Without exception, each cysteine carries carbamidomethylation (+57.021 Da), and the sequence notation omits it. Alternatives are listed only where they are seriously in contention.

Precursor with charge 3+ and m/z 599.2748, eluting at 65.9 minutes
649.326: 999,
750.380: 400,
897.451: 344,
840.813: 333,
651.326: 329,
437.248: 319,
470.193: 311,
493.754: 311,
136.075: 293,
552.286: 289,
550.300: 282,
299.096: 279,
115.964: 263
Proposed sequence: NDSIPQEDFTPDVYR
Posterior probability: 90%
Formula: C78H114N20O29
Calculated mass: 1794.8061 Da
Bond coverage: 5 of 14
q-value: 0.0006
Protein: 1-phosphatidylinositol 4,5-bisphosphate phosphodiesterase beta-1 (Plcb1, P10687)
Location: 199-213
Protein's organism: Rattus norvegicus
Residues the ladder does not order: N1-D8, V13-R15
Explained peaks:
* 136.075 = immonium Y
* 299.096 = b3-H2O
* 437.248 = y3
* 470.193 = internal-PQED
* 552.286 = y4
* 649.326 = y5
* 750.380 = y6
* 897.451 = y7

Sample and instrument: The origin of the sample is Rattus norvegicus. The digesting enzyme was trypsin. Spectra were recorded on Orbitrap Exploris 480 using HCD fragmentation.